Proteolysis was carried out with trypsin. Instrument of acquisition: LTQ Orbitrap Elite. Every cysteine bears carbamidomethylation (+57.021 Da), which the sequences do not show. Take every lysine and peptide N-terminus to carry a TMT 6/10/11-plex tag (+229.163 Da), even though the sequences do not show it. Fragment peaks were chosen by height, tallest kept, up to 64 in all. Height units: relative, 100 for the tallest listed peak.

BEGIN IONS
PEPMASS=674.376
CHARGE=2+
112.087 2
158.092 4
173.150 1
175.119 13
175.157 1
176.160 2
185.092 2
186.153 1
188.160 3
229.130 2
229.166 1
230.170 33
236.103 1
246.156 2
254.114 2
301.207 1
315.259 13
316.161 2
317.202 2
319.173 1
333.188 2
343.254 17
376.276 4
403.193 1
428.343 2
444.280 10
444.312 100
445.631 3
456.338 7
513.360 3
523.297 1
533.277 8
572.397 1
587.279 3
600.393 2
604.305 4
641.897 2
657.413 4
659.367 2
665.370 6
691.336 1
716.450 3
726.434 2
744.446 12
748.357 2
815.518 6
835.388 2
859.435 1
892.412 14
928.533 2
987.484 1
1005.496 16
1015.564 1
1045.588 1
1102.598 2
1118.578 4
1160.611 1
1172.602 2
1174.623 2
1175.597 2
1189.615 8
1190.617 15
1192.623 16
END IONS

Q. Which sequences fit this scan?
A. LLGSGSPSSSAR
Confidence: firm

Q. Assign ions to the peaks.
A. 175.119: y1, 246.156: y2, 333.188: y3, 604.305: y6, 691.336: y7, 748.357: y8, 835.388: y9, 892.412: y10, 1005.496: y11, 343.254: b1, 456.338: b2, 513.360: b3, 600.393: b4, 657.413: b5, 744.446: b6, 928.533: b8, 1015.564: b9, 1102.598: b10, 158.092: y1-NH3, 229.130: y2-NH3, 316.161: y3-NH3, 403.193: y4-NH3, 587.279: y6-NH3, 987.484: y11-H2O, 726.434: b6-H2O, 315.259: a1, 428.343: a2, 572.397: a4, 716.450: a6, 665.370: precursor-H2O^2+, 112.087: R-NH3 immonium, 230.170: cleaved tag

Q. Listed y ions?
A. y1, y2, y3, y6, y7, y8, y9, y10 and y11.

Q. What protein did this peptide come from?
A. Peripherin (Prph, P21807), residues 45 to 56 (shared; other genes: 1).

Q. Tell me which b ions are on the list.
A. b1, b2, b3, b4, b5, b6, b8, b9 and b10.

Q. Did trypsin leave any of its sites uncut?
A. There are none.